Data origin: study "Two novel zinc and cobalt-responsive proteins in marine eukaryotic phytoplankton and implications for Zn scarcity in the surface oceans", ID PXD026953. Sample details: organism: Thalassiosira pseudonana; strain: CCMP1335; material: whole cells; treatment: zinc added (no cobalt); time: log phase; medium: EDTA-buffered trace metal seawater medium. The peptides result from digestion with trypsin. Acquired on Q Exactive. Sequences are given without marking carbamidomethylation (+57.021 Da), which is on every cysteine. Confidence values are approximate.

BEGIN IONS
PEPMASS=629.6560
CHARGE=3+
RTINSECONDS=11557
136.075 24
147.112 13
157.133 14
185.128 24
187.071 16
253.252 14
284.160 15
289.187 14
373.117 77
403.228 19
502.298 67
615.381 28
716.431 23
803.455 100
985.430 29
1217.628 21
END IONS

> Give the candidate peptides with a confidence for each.
#1 LAPDCIGEEVSTLVNAAK (prob. 0.99)

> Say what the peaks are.
147.112,y1
289.187,y3
403.228,y4
502.298,y5
615.381,y6
716.431,y7
803.455,y8
1217.628,y12
185.128,b2
985.430,b9
157.133,a2
187.071,internal GE
373.117,internal PDC

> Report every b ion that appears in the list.
b2 and b9.

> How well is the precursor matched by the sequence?
Computed m/z 629.6558, giving +0.3 ppm error.